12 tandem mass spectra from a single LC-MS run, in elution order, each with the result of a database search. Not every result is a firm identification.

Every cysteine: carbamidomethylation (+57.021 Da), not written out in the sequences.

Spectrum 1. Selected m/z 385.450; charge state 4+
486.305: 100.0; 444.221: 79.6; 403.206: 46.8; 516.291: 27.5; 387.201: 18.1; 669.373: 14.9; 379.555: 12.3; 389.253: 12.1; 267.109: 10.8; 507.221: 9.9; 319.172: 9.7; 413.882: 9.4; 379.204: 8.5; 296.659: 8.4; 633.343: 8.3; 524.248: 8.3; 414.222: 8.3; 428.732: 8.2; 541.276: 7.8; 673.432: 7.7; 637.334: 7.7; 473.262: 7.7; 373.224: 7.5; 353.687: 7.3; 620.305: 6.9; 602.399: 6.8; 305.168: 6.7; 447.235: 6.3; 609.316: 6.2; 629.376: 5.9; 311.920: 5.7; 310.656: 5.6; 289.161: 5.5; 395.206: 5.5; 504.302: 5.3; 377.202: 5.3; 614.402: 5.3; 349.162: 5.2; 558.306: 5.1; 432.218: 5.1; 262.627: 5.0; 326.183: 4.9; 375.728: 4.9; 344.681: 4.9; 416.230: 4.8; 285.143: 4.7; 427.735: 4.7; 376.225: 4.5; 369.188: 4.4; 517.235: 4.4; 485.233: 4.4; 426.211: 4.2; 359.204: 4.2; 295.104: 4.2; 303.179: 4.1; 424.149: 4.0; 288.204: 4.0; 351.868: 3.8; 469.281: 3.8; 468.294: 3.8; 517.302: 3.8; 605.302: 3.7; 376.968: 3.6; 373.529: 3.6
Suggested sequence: RTGSDPATGLHDRR
Posterior probability: 0.60
Other possibilities: none close
Explained peaks: 377.202 is y6++ | 427.735 is y7++ | 517.235 is b5
Likely also present: KEHELINNR, 3+, precursor 384.88. Ions: 289.161 is y2 | 395.206 is b3 | 403.206 is y3 | 516.291 is y4 | 524.248 is b4 | 629.376 is y5 | 637.334 is b5

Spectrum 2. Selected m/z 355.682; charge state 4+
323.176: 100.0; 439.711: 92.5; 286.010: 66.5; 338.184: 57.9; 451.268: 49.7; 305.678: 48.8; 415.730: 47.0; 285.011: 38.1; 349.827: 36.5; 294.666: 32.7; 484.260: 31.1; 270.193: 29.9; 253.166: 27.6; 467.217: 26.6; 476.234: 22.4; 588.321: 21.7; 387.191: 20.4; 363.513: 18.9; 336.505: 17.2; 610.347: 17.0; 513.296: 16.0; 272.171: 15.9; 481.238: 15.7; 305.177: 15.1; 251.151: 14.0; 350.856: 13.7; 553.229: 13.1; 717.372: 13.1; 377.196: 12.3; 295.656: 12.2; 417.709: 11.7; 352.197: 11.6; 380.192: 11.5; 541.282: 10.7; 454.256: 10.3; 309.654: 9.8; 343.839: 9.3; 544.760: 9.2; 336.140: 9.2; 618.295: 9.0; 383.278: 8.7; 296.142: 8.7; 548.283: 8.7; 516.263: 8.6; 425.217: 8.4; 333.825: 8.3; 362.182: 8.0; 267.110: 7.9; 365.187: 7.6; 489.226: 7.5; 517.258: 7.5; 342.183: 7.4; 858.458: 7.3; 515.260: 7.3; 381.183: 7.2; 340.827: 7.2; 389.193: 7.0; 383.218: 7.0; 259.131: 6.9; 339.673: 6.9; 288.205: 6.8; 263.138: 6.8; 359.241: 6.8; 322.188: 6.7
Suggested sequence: FLAHLCHSAHAR
Posterior probability: 0.90
Other possibilities: none close
Chemical formula: C62H94N22O15S
Calculated monoisotopic mass: 1418.6990 Da
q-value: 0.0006
Species: Myxococcus xanthus
Explained peaks: 383.218 is y3 | 454.256 is y4 | 541.282 is y5 | 339.673 is y6++ | 476.234 is y8++ | 544.760 is y9++ | 363.513 is y9+++ | 387.191 is y10+++

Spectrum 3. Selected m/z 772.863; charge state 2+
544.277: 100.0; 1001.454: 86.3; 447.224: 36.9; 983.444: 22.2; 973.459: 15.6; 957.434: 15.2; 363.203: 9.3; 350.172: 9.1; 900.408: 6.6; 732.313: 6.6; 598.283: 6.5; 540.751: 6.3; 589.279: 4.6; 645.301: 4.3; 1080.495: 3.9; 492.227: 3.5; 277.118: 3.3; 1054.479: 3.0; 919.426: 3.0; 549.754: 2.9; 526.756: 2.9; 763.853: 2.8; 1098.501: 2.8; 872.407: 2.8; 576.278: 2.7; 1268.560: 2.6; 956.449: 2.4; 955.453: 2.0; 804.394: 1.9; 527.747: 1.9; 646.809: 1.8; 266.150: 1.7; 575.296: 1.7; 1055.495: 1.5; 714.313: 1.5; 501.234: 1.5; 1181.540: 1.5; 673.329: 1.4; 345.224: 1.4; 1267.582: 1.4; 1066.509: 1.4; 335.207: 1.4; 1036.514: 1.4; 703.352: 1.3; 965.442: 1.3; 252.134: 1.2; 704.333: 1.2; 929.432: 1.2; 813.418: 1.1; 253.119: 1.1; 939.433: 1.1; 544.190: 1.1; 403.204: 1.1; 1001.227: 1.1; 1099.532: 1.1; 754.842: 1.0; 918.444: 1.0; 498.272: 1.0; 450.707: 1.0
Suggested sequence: ERETESPATPPPAY
Posterior probability: 0.90
Other possibilities: none close
Chemical formula: C67H101N17O25
Calculated monoisotopic mass: 1543.7155 Da
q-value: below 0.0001
Species: Myxococcus xanthus
Explained peaks: 253.119 is y2 | 350.172 is y3 | 447.224 is y4 | 544.277 is y5 | 813.418 is y8 | 732.313 is b6 | 900.408 is b8 | 450.707 is b8++ | 1001.454 is b9 | 501.234 is b9++ | 1098.501 is b10 | 549.754 is b10++ | 598.283 is b11++ | 646.809 is b12++ | 714.313 is b6-H2O | 983.444 is b9-H2O | 492.227 is b9-H2O++ | 1080.495 is b10-H2O | 540.751 is b10-H2O++ | 589.279 is b11-H2O++ | 673.329 is b13-H2O++ | 872.407 is a8 | 973.459 is a9 | 763.853 is precursor-H2O++ | 266.150 is internal PPA | 363.203 is internal PPPA

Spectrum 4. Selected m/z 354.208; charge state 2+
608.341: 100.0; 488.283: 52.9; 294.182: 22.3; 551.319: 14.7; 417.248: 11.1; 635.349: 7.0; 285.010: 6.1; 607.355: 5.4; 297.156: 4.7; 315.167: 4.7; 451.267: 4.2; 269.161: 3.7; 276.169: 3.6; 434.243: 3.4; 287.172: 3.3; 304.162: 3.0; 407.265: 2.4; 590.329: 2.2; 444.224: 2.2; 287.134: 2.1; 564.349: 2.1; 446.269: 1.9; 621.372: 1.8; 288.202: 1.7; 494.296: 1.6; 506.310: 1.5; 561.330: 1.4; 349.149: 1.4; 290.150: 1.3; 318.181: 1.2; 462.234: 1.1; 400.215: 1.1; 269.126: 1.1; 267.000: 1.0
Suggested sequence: VGGSIFK
Posterior probability: 0.99
Other possibilities: none close
Chemical formula: C33H54N8O9
Calculated monoisotopic mass: 706.4014 Da
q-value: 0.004
Species: Myxococcus xanthus
Explained peaks: 294.182 is y2 | 407.265 is y3 | 494.296 is y4 | 551.319 is y5 | 608.341 is y6 | 276.169 is y2-H2O | 590.329 is y6-H2O | 315.167 is internal GGSI

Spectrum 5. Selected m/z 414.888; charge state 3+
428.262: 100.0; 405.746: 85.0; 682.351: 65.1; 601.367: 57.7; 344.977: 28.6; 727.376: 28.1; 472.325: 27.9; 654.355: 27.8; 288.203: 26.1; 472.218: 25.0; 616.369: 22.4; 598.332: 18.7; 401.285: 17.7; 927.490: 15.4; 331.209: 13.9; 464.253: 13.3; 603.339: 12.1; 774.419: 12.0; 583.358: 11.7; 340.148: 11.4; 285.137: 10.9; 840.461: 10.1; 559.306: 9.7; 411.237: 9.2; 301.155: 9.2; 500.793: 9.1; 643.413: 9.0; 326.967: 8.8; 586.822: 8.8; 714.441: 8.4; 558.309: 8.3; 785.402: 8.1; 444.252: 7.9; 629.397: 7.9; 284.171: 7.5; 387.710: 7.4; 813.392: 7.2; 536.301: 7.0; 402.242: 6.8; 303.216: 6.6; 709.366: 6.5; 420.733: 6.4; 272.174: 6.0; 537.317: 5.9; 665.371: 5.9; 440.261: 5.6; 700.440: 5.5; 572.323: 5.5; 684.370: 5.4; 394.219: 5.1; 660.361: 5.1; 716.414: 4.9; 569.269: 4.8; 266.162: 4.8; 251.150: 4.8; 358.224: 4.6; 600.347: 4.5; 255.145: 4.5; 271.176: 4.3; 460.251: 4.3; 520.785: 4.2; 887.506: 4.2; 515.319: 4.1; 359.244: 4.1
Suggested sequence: AMISIESVQHK
Posterior probability: 0.90
Other possibilities: none close
Chemical formula: C53H91N15O17S
Calculated monoisotopic mass: 1241.6438 Da
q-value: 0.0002
Species: Myxococcus xanthus
Explained peaks: 284.171 is y2 | 598.332 is y5 | 727.376 is y6 | 840.461 is y7 | 420.733 is y7++ | 927.490 is y8 | 464.253 is y8++ | 520.785 is y9++ | 266.162 is y2-H2O | 394.219 is y3-H2O | 709.366 is y6-H2O
Likely also present: DREAPLMPGVR, 3+, precursor 414.22. Ions: 331.209 is y3 | 428.262 is y4 | 472.218 is b4 | 559.306 is y5 | 569.269 is b5 | 682.351 is b6 | 813.392 is b7

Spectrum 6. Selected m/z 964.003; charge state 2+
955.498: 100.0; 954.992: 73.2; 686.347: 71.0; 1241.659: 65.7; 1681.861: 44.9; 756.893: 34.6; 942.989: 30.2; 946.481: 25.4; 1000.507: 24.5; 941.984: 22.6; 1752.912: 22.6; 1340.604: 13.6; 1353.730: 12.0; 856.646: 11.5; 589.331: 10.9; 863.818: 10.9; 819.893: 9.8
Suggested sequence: LTAERDGLAGQLQQAEAR
Posterior probability: 0.90
Other possibilities: none close
Chemical formula: C79H135N27O29
Calculated monoisotopic mass: 1925.9919 Da
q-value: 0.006
Species: Myxococcus xanthus
Explained peaks: 1000.507 is y9 | 1241.659 is y12 | 756.893 is y14++ | 686.347 is b6 | 1353.730 is b13 | 1681.861 is b16 | 1752.912 is b17 | 954.992 is precursor-H2O++ | 955.498 is precursor-NH3++

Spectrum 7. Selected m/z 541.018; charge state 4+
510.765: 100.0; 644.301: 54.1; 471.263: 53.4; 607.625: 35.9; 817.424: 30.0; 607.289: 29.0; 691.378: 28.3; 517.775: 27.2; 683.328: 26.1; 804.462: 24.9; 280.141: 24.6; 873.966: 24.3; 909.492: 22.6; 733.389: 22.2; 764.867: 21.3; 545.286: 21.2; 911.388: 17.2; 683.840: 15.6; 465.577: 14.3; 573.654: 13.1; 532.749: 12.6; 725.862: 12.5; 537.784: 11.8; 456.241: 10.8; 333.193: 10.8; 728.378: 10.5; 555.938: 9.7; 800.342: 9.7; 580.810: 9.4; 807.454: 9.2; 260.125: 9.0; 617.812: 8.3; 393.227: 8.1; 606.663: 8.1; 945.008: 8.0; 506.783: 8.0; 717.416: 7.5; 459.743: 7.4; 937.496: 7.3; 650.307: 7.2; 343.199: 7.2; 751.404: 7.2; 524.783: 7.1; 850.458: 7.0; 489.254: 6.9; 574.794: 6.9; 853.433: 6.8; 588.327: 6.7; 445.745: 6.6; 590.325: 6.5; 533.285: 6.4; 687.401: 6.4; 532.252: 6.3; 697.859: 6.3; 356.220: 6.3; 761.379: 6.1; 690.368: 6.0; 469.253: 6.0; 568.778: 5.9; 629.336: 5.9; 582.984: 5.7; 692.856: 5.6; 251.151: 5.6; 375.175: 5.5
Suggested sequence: LVEPGHYMVDPSRAEGFTR
Posterior probability: 0.90
Other possibilities: none close
Chemical formula: C95H145N27O29S
Calculated monoisotopic mass: 2160.0422 Da
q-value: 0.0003
Species: Myxococcus xanthus
Explained peaks: 510.765 is y9++ | 617.812 is y11++ | 683.328 is y12++ | 764.867 is y13++ | 555.938 is y14+++ | 607.289 is y16+++ | 650.307 is y17+++ | 607.625 is y16+++ isotope

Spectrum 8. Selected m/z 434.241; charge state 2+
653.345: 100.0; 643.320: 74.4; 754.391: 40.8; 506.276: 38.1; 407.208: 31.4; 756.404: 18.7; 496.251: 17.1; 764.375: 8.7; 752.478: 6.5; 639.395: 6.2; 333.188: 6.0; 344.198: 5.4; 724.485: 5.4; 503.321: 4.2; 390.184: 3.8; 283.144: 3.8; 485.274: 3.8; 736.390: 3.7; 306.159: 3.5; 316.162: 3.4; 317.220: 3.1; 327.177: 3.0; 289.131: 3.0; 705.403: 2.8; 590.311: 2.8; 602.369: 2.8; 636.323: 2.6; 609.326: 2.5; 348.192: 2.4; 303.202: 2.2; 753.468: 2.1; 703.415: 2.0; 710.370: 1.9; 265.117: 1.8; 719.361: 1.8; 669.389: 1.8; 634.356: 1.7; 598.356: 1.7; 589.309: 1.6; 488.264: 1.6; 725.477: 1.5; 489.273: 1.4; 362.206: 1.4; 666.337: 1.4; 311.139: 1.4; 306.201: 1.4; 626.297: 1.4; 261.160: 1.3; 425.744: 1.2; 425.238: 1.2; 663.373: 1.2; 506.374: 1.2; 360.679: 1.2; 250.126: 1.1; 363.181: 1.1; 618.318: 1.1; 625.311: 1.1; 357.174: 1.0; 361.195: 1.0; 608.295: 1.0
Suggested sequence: LTFVTMR
Posterior probability: 0.99
Other possibilities: none close
Chemical formula: C39H66N10O10S
Calculated monoisotopic mass: 866.4684 Da
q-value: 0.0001
Species: Myxococcus xanthus
Explained peaks: 306.159 is y2 | 407.208 is y3 | 506.276 is y4 | 653.345 is y5 | 327.177 is y5++ | 754.391 is y6 | 362.206 is b3 | 289.131 is y2-NH3 | 390.184 is y3-NH3 | 488.264 is y4-H2O | 636.323 is y5-NH3 | 344.198 is b3-H2O | 425.238 is precursor-H2O++ | 348.192 is internal TFV | 425.744 is precursor-H2O++ isotope
Likely also present: KLNEIAMSVIGK, 3+, precursor 434.92. Ions: 317.220 is y3 | 485.274 is b4 | 503.321 is y5 | 598.356 is b5 | 634.356 is y6 | 669.389 is b6

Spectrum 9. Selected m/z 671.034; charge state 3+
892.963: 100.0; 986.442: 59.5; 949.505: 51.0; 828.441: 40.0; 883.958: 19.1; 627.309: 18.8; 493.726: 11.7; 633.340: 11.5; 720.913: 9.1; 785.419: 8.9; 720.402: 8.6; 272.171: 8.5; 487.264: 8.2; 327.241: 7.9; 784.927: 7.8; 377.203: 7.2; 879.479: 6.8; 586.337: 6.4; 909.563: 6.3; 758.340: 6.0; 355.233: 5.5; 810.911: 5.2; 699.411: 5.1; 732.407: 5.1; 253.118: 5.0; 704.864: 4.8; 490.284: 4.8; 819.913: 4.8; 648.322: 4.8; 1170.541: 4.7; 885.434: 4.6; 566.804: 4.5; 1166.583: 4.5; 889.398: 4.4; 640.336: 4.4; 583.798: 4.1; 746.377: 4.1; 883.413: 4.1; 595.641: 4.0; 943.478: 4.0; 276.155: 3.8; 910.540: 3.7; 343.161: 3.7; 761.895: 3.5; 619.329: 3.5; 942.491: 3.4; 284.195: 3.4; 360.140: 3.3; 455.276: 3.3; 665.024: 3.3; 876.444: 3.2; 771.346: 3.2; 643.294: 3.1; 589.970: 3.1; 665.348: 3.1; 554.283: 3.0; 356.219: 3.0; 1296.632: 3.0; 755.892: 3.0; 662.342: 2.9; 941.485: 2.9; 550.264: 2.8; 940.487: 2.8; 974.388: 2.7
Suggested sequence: ILESEGRPLHFLEITEK
Posterior probability: 0.99
Other possibilities: none close
Chemical formula: C91H147N23O28
Calculated monoisotopic mass: 2010.0786 Da
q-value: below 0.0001
Species: Myxococcus xanthus
Explained peaks: 276.155 is y2 | 377.203 is y3 | 490.284 is y4 | 619.329 is y5 | 732.407 is y6 | 879.479 is y7 | 720.402 is y12++ | 784.927 is y13++ | 828.441 is y14++ | 892.963 is y15++ | 595.641 is y15+++ | 949.505 is y16++ | 633.340 is y16+++ | 356.219 is b3 | 785.419 is b7 | 566.804 is b10++ | 640.336 is b11++ | 883.958 is y15-H2O++ | 940.487 is y16-H2O++ | 554.283 is b5-H2O | 665.024 is precursor-H2O+++ | 665.348 is precursor-NH3+++

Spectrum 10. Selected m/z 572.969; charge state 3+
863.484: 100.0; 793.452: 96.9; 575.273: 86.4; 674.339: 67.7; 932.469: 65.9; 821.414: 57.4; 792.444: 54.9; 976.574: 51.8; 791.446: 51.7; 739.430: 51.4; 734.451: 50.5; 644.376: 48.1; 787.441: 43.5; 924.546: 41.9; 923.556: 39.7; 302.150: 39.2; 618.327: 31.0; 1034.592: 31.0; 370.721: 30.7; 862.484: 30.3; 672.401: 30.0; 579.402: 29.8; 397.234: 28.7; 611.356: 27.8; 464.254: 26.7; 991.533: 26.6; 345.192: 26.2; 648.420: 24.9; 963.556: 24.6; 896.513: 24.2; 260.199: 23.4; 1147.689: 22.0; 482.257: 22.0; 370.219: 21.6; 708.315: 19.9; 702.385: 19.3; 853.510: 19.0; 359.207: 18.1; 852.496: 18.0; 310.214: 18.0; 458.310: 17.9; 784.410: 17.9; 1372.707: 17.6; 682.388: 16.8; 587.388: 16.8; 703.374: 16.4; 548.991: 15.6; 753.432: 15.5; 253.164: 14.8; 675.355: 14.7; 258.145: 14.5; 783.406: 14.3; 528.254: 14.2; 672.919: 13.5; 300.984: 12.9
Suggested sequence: EGVPVPFGIFVGQDQK
Posterior probability: 0.90
Other possibilities: none close
Chemical formula: C80H121N19O23
Calculated monoisotopic mass: 1715.8883 Da
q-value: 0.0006
Species: Myxococcus xanthus
Explained peaks: 575.273 is y5 | 674.339 is y6 | 821.414 is y7 | 991.533 is y9 | 618.327 is y11++ | 482.257 is b5 | 783.406 is b8 | 464.254 is b5-H2O | 258.145 is a3
Likely also present: LRPVLCLAFADLVAR, 3+, precursor 572.00. Ions: 458.310 is y4 | 644.376 is y6 | 739.430 is b6 | 791.446 is y7

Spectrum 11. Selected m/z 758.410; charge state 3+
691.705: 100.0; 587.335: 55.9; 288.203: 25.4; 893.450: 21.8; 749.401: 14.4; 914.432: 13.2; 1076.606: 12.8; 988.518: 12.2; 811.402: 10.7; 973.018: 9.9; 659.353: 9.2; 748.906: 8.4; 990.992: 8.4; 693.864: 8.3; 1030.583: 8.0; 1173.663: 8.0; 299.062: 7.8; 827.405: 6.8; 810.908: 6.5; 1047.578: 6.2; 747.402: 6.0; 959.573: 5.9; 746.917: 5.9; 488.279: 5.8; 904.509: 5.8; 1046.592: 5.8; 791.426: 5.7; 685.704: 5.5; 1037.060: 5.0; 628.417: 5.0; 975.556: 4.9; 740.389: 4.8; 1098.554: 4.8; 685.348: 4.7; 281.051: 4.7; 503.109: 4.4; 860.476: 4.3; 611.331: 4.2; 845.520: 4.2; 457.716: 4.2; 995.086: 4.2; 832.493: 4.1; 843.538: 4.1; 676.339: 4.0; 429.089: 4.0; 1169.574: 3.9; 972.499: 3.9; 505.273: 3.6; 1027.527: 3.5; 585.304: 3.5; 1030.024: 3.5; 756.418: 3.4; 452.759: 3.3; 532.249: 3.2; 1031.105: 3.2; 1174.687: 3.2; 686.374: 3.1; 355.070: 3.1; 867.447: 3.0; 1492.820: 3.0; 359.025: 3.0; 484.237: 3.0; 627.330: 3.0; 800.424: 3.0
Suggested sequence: LSPPGSLEPLLAALSSEHADLR
Posterior probability: 0.90
Other possibilities: none close
Chemical formula: C100H165N27O33
Calculated monoisotopic mass: 2272.2063 Da
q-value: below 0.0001
Species: Myxococcus xanthus
Explained peaks: 288.203 is y2 | 611.331 is y5 | 827.405 is y7 | 914.432 is y8 | 457.716 is y8++ | 1027.527 is y9 | 1098.554 is y10 | 1169.574 is y11 | 585.304 is y11++ | 1492.820 is y14 | 746.917 is y14++ | 988.518 is y19++ | 659.353 is y19+++ | 1037.060 is y20++ | 691.705 is y20+++

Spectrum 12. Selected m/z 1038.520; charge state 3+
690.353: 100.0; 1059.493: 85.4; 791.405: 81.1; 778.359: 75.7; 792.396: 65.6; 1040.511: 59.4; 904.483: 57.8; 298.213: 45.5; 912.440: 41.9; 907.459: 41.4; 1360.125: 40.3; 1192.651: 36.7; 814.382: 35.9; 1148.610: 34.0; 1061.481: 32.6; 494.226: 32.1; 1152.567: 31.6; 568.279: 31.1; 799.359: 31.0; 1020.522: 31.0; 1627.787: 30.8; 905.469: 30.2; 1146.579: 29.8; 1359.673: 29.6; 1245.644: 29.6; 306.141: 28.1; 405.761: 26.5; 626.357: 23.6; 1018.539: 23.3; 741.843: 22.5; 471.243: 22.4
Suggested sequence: LPENVEMVM[+15.9949]PGDNIAIEVELITPVAM[+15.9949]EK
Posterior probability: 0.55
Other possibilities: LPENVEM[+15.9949]VMPGDNIAIEVELITPVAM[+15.9949]EK (0.05)
Explained peaks under the best match: 494.226 is y4 | 690.353 is y6 | 791.405 is y7 | 904.483 is y8 | 912.440 is b8 | 1059.493 is b9 | 626.357 is y6-CH4SO | 298.213 is internal IAI

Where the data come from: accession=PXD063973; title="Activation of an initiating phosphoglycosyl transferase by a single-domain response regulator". Sample: Myxococcus xanthus DK 1622. Cells grown exponentially in 1% CTT broth; whole-cell SLS lysis, trypsin digest and DIA, or biotin labelling, streptavidin pull-down and on-bead digest with DDA; nanoLC C18, Orbitrap Exploris 480, HCD. Conditions of this sample: strain: DK1622 background; material: cells. Cleaved with trypsin. Tandem mass spectra were obtained on Orbitrap Exploris 480 by means of HCD fragmentation.